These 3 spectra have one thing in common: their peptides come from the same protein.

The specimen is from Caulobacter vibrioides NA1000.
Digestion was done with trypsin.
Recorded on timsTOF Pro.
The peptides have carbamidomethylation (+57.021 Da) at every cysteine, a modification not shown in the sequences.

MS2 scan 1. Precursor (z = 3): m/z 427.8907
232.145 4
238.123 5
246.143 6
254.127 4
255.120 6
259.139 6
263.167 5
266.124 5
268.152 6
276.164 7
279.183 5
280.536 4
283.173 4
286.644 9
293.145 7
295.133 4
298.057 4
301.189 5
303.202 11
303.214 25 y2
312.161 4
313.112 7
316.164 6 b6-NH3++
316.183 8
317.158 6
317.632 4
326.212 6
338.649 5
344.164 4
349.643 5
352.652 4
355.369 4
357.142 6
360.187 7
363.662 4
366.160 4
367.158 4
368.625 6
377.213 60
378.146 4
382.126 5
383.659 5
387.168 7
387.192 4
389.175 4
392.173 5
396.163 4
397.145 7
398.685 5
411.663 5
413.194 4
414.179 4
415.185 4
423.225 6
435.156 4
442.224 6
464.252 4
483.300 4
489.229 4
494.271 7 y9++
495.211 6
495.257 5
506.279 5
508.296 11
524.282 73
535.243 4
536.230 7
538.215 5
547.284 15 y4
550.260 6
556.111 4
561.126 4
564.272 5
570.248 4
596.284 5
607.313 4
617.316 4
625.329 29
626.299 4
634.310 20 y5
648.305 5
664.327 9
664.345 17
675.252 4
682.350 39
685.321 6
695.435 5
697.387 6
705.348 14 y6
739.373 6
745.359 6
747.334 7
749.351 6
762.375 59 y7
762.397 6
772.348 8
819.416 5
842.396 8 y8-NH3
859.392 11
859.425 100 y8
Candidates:
* FFKPGASEDKR | 99%
Probably mixed in: DGGTFTTR, charge 2, m/z 427.70; its peaks: 276.16: y2 | 377.21: y3 | 524.28: y4 | 625.33: y5 | 682.35: y6 | 739.37: y7

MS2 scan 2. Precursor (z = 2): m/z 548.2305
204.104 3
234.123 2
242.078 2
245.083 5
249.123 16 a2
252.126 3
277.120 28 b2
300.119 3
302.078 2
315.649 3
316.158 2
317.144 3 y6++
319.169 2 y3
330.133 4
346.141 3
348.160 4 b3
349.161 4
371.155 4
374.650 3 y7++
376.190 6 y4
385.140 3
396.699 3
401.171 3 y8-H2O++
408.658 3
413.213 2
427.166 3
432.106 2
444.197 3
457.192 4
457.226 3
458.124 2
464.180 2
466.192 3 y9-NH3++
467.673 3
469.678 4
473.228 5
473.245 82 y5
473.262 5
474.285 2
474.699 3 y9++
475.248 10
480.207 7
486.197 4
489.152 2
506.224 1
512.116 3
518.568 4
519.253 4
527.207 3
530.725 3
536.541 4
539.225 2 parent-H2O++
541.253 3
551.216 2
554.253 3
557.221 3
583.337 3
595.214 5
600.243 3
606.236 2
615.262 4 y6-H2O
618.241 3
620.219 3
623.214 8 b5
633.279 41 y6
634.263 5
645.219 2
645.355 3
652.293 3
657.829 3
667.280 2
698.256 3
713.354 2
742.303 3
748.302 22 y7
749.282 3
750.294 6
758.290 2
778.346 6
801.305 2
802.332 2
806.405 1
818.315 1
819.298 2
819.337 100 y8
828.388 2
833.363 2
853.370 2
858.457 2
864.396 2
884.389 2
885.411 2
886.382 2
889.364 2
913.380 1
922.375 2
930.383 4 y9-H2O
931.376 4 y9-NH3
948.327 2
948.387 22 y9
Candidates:
* FEADCPGSGR | 99%

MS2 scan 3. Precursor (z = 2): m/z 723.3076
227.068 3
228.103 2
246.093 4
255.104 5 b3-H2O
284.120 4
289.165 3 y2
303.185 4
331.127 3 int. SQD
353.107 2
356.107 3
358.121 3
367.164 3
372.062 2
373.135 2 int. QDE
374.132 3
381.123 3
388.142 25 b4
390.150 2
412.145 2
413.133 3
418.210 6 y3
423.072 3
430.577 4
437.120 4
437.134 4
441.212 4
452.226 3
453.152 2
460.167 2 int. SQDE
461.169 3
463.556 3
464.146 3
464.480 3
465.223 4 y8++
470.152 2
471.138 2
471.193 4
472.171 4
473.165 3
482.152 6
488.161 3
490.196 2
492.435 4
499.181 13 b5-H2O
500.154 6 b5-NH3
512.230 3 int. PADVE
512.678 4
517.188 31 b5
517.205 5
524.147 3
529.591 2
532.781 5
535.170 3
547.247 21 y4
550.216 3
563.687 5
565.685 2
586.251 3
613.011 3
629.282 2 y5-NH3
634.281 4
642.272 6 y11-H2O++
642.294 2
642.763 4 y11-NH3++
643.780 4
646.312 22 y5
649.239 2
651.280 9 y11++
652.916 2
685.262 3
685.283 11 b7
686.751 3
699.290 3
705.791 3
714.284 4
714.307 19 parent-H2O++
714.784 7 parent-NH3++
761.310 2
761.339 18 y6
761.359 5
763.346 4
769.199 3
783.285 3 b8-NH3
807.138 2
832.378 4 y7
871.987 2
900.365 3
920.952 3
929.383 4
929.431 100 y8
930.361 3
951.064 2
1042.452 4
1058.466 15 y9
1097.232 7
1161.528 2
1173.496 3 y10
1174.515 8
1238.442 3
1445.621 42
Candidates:
* GSQDEPADVEENR | 99%

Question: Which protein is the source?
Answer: Purine nucleoside phosphorylase (CCNA_00523, A0A0H3C4W1).

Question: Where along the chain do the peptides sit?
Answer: GSQDEPADVEENR (44-56), FEADCPGSGR (182-191), FFKPGASEDKR (192-202).

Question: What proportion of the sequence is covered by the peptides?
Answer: The peptides cover 34 of the 261 residues, i.e. 13%.